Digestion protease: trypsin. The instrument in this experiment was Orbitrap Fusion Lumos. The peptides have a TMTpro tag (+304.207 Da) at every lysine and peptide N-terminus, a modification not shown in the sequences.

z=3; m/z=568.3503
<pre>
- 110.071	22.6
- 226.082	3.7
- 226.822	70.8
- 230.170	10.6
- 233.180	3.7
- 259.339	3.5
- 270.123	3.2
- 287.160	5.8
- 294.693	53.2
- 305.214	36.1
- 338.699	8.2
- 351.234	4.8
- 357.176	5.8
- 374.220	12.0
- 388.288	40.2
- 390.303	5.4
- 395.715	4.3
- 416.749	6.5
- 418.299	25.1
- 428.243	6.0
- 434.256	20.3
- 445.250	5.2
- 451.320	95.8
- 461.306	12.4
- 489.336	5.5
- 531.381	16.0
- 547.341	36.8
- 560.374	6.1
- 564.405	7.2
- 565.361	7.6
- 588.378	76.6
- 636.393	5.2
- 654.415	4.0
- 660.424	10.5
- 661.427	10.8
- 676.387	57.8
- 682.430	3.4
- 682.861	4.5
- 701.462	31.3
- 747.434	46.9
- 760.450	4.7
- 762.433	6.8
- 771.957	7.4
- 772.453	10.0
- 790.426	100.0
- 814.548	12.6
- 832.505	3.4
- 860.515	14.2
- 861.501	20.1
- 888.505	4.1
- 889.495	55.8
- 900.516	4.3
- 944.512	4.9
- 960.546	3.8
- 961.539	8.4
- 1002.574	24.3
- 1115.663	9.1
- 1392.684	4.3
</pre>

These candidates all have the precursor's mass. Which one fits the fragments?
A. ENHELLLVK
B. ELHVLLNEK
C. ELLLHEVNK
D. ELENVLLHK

(D)

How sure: 99%
Assigned peaks: 110.071 (immonium H), 294.693 (y2++), 305.214 (tag ion), 351.234 (y3++), 357.176 (internal-LEN), 434.256 (b1+), 451.320 (y1+), 547.341 (b2+), 588.378 (y2+), 676.387 (b3+), 701.462 (y3+), 762.433 (a4+), 790.426 (b4+), 814.548 (y4+), 861.501 (a5+), 889.495 (b5+), 1002.574 (b6+), 1115.663 (b7+)